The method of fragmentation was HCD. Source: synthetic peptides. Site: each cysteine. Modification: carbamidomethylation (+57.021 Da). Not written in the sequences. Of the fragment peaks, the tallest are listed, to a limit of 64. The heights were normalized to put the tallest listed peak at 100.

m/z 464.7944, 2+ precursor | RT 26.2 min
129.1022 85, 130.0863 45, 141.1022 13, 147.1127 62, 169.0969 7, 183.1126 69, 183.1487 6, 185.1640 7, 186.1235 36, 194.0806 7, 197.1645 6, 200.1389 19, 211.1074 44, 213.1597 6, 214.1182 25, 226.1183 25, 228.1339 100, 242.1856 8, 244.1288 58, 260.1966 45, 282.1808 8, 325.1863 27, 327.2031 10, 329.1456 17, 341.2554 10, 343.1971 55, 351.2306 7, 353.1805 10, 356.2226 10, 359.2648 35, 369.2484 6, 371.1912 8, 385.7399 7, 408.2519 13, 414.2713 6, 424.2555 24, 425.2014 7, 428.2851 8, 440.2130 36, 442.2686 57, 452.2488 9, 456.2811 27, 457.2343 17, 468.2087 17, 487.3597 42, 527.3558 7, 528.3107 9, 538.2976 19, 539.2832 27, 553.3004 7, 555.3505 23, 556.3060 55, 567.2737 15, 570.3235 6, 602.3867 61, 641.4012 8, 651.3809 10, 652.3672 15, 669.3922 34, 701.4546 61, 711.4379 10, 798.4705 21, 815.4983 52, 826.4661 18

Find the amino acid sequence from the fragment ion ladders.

The neutral mass of the precursor (m/z 464.7944, 2+) is 927.574 Da.

y ladder, read from the C-terminal end, beginning with water plus a proton (19.018):
y1 147.1127: +128.0949 = K
y2 260.1966: +113.0839 = L/I
y3 359.2648: +99.0682 = V
y4 487.3597: +128.0949 = K
y5 602.3867: +115.0270 = D
y6 701.4546: +99.0679 = V
y7 815.4983: +114.0437 = N
From the final y ion to the whole peptide (MH+): 113.08 = L/I

b-ion series, N-terminus onward, starting at 1.007 (a proton):
b2 228.1339: +227.1266 = possibly A + R, or L/I + N, or Q + V (order not shown)
b3 327.2031: +99.0692 = V
b5 570.3235: +243.1204 = possibly D + K, or G + W, or R + S (order not shown)
b6 669.3922: +99.0687 = V
Whole peptide (MH+, less water) minus the last b ion: 241.18 = possibly K + L/I (order not shown)

The matched sequence, LNVDKVIK, has a theoretical mass of 927.575 Da. Telling L from I takes more than these masses.

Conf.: 99%
Fragment ions: y1 +K 147.11; y2 +I 260.20; y3 +V 359.26; y4 +K 487.36; y5 +D 602.39; y6 +V 701.45; y6²⁺ 351.23; y7 +N 815.50; y7²⁺ 408.25; b2 +LN 228.13; b3 +V 327.20; b5 +DK 570.32; b6 +V 669.39; y1-H2O 129.10; y1-NH3 130.09; y2-H2O 242.19; y3-H2O 341.26; y7-NH3 798.47; b2-NH3 211.11; b4-NH3 425.20; b5-NH3 553.30; b6-H2O 651.38; b6-NH3 652.37; a2 200.14; a6 641.40; precursor-NH3²⁺ 456.28; internal-VI-CO 185.16; internal-NV-CO 186.12; internal-VI 213.16; internal-NV 214.12; internal-DK 244.13; internal-NVD 329.15; internal-VDK 343.20; internal-VDKV 442.27